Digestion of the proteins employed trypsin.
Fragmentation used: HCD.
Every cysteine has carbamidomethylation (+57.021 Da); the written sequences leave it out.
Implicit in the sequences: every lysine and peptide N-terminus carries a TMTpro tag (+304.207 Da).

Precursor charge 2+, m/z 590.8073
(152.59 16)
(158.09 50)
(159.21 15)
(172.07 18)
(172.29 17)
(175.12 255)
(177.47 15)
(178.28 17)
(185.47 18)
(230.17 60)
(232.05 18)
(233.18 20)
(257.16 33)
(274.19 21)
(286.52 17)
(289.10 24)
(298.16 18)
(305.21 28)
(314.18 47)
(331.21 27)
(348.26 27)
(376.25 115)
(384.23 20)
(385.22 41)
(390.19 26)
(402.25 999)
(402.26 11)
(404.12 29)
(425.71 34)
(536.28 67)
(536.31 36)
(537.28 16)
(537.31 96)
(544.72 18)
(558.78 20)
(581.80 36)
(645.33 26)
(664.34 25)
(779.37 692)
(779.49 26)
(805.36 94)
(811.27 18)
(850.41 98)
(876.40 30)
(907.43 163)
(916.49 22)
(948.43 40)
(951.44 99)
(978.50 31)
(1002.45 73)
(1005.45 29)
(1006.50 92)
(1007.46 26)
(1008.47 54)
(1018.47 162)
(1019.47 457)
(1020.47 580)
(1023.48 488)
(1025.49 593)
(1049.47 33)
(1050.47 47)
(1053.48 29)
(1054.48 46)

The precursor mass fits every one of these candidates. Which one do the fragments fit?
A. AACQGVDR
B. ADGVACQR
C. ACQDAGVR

C, sequence ACQDAGVR. In terms of matched b and y ions, the counts are 4 for A, 4 for B and 13 for C.

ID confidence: 99%
Matched peaks:
ion	m/z
y4	402.25
b4	779.37
y1	175.12
b6	907.43
b1	376.25
b5	850.41
y7	805.36
b7	1006.50
b2	536.28
y1-NH3	158.09
y3-NH3	314.18
y4-NH3	385.22
p-H2O 2+	581.80
y2-NH3	257.16
a7	978.50
internal-CQD	404.12
whole tag	305.21
a1	348.26
y3	331.21
y6	645.33
b3	664.34
internal-CQ	289.10
y2	274.19
y4-H2O	384.23